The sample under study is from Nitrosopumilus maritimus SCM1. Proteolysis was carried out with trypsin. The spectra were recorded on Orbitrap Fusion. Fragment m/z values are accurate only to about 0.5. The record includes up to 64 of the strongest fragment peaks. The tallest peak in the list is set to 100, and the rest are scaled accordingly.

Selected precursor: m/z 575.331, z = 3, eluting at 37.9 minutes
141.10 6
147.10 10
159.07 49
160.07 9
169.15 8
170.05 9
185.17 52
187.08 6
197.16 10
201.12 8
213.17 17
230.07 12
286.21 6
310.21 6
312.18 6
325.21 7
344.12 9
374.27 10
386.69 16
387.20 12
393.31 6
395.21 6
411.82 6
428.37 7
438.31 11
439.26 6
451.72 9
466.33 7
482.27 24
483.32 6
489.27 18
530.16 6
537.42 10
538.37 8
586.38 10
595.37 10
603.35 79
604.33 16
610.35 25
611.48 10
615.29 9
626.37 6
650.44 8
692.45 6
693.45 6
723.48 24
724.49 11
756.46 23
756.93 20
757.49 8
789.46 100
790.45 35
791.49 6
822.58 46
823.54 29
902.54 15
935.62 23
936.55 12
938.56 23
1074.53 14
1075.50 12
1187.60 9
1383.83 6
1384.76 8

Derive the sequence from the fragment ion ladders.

Precursor: m/z 575.331; charge: 3+; neutral mass: 1722.971 Da.

y ladder as read from the C-terminus, with water plus a proton (19.018) as the base:
y1 147.10: +128.08 = K/Q
y3 374.27: +227.17 = a gap, perhaps A + R, or K/Q + V, or L/I + N
y4 489.27: +115.00 = D
y5 603.35: +114.08 = N
y6 789.46: +186.11 = W
y7 902.54: +113.08 = L/I
y9 1074.53: +171.99 = a gap, perhaps A + T, or D + G
y10 1187.60: +113.07 = L/I
y12 1383.83: +196.23 = a gap, perhaps P + V
From the last y ion to the whole peptide (MH+): 340.15 = a gap that this step does not resolve

Series: b; read from: N-terminus; start: a proton (1.007):
b2 213.17: +212.16 = a gap, perhaps D + P, or L/I + V
b4 438.31: +225.14 = a gap, perhaps K/Q + P
b5 537.42: +99.11 = V
b6 650.44: +113.02 = L/I
b8 822.58: +172.14 = a gap, perhaps A + T, or D + G
b9 935.62: +113.04 = L/I

Across the two ladders, b 213.17 to the complement of y 1383.83: 127.99 = K/Q
Across the two ladders, b 438.31 to the complement of y 1383.83: 97.15 = P

These steps get as far as <gap 212.16>(K/Q)PVL<gap 172.14>LWND<gap 227.17>(K/Q), leaving the gaps open. Any L could be I.

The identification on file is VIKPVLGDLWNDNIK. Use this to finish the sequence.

212.16: VI, 212.152 by calculation
172.14: GD, 172.048 by calculation
227.17: NI, 227.127 by calculation
The whole peptide comes to 1722.967 Da, against 1722.971 measured.

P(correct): 0.99
Ions assigned:
y6 789.46
y5 603.35
a2 185.17
W immonium 159.07
b8 822.58
y6+i 790.45
b8+i 823.54
y13^2 756.46
b9 935.62
y4 489.27
b2 213.17
y5+i 604.33
y7 902.54
y9 1074.53
y9+i 1075.50
b9+i 936.55
b4 438.31
y3 374.27
y1 147.10
b5 537.42
y7^2 451.72
y10 1187.60
b6 650.44
y12^2 692.45
b8^2 411.82
y12 1383.83
y6^2 395.21